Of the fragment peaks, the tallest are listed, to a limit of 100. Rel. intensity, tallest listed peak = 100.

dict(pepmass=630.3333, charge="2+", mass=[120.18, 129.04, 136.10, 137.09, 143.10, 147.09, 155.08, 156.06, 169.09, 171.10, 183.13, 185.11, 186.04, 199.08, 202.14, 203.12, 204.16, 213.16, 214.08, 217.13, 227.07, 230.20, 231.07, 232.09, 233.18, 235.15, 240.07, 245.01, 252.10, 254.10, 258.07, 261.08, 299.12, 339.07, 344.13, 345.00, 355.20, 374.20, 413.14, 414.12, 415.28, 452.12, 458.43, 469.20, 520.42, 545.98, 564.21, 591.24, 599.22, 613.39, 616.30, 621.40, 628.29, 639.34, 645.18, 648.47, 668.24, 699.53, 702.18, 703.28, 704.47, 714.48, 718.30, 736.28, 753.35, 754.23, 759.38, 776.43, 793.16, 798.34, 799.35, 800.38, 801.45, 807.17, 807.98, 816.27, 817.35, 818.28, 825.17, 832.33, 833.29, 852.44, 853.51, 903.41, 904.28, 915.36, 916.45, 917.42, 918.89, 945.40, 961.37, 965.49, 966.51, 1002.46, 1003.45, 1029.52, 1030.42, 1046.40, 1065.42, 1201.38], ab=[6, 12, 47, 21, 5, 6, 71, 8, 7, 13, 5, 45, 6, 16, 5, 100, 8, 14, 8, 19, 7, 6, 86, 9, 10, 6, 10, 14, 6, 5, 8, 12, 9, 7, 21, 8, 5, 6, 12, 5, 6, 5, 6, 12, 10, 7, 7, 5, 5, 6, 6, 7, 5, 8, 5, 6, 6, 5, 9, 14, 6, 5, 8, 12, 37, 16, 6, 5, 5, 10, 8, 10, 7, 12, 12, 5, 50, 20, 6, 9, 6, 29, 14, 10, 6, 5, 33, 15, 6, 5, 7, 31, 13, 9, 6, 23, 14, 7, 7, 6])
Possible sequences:
  VMLVNSM[Oxidation]NTVK[Label:13C(6)15N(2)], very high, 99%
PTMs: oxidation on M7 and a heavy SILAC label on K11 | Chemical formula: C46[13C]6H94N12[15N]2O17S2 | Theoretical neutral mass: 1258.6505 Da | Precursor error: +1.2 ppm | Matched intensity: 40% | Organism: Homo sapiens
Peak identities:
y1	155.08
y2	254.10
y3	355.20
y4	469.20
y6	703.28
y7	817.35
y8	916.45
y9	1029.52
b2	231.07
b3	344.13
y4-NH3	452.12
y5-NH3	599.22
y7-NH3	800.38
b2-H2O	213.16
a2	203.12
a4	415.28
precursor-H2O^2	621.40
y6 iso1	704.47
y7-NH3 iso1	801.45
y7 iso1	818.28
y8 iso1	917.42
y9 iso1	1030.42

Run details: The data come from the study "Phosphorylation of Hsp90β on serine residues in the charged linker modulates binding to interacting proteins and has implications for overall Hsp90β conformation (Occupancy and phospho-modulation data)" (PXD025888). Origin (species): Homo sapiens. Acquired on Orbitrap Fusion. MS2 resolution: low (0.5 m/z tolerance).